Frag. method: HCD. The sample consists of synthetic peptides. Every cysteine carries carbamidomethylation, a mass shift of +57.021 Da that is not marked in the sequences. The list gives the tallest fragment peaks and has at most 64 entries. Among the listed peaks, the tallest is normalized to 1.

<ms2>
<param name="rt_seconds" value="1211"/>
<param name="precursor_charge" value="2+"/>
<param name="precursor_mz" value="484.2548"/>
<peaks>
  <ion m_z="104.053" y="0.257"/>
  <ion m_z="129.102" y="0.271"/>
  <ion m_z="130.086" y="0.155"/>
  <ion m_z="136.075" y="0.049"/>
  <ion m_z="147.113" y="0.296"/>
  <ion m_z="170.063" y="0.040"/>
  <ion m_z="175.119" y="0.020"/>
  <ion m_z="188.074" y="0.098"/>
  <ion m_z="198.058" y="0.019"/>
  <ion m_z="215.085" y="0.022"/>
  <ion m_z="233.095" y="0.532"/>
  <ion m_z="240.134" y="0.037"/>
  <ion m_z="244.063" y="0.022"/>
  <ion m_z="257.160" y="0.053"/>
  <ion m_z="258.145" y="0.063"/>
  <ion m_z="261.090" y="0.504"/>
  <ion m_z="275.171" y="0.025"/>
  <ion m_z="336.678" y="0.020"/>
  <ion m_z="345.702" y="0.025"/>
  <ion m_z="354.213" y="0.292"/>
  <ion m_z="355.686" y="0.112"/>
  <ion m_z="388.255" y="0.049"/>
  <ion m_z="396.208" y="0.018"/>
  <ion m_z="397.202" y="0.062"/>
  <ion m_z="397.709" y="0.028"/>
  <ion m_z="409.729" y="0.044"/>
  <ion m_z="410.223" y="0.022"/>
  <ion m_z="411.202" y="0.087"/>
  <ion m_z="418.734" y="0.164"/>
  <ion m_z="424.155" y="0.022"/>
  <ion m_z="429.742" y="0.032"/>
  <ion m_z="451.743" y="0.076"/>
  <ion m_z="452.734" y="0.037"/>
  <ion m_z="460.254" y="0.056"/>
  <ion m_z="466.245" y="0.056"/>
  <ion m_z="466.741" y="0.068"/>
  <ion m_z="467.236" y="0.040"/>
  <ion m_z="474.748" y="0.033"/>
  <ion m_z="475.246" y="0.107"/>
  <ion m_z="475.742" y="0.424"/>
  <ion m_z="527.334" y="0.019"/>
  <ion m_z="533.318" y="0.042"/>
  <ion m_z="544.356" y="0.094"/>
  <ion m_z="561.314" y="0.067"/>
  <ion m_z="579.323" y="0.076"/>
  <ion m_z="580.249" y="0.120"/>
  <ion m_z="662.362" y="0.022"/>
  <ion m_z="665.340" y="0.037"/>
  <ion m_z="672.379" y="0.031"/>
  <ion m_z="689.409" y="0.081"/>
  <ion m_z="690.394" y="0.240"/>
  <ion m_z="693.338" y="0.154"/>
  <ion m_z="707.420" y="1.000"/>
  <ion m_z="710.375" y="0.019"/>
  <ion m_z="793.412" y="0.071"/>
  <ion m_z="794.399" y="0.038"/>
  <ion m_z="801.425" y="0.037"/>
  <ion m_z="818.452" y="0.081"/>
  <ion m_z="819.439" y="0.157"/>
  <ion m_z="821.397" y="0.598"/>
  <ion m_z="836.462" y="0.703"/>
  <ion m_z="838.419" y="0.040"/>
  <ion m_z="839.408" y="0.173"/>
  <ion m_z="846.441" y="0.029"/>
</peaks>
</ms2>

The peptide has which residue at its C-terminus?
Lysine, i.e. K.

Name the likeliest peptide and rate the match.
MEYRLQK [almost certain]

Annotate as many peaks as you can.
707.420 = y5; 836.462 = y6; 821.397 = b6; 233.095 = a2; 261.090 = b2; 475.742 = prec-17^2+; 147.113 = y1; 354.213 = y5^2+; 129.102 = y1-18; 104.053 = immonium M; 690.394 = y5-17; 418.734 = y6^2+; 819.439 = y6-17; 130.086 = y1-17; 693.338 = b5; 580.249 = b4; 475.246 = prec-18^2+; 544.356 = y4; 411.202 = b6^2+; 818.452 = y6-18; 561.314 = internal YRLQ; 258.145 = y2-17; 257.160 = y2-18; 136.075 = immonium Y; 388.255 = y3; 409.729 = y6-18^2+; 665.340 = a5; 275.171 = y2; 345.702 = y5-17^2+; 410.223 = y6-17^2+; 424.155 = b3; 527.334 = y4-17

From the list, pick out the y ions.
y1, y2, y3, y4, y5 and y6.

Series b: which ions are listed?
b2, b3, b4, b5 and b6.